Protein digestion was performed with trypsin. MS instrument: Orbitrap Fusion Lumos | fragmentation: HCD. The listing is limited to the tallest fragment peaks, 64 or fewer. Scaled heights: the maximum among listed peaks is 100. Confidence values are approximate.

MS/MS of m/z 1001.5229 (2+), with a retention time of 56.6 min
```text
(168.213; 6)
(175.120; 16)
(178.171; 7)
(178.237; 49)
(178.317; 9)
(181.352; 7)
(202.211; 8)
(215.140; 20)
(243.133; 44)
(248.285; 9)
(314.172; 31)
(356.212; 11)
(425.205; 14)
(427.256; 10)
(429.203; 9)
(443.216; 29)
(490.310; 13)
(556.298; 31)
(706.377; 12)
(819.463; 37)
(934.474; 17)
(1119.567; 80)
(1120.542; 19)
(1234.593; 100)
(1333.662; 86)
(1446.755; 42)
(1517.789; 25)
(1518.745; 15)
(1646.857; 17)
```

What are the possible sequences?
IEIEALVDGQDLSETLTR - 0.99

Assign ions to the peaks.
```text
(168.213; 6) ?
(175.120; 16) y1
(178.171; 7) ?
(178.237; 49) ?
(178.317; 9) ?
(181.352; 7) ?
(202.211; 8) ?
(215.140; 20) a2
(243.133; 44) b2
(248.285; 9) ?
(314.172; 31) internal-IEA
(356.212; 11) b3
(425.205; 14) ?
(427.256; 10) internal-IEAL
(429.203; 9) ?
(443.216; 29) internal-EIEA
(490.310; 13) ?
(556.298; 31) b5
(706.377; 12) y6
(819.463; 37) y7
(934.474; 17) y8
(1119.567; 80) y10
(1120.542; 19) ?
(1234.593; 100) y11
(1333.662; 86) y12
(1446.755; 42) y13
(1517.789; 25) y14
(1518.745; 15) ?
(1646.857; 17) ?
```

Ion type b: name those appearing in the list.
b2, b3 and b5.

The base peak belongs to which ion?
That's y11 at m/z 1234.593, in other words the last 11 residues (DGQDLSETLTR), charge 1+.

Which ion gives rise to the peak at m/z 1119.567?
m/z 1119.567 is due to y10, that is, the last 10 residues (GQDLSETLTR), charge 1+.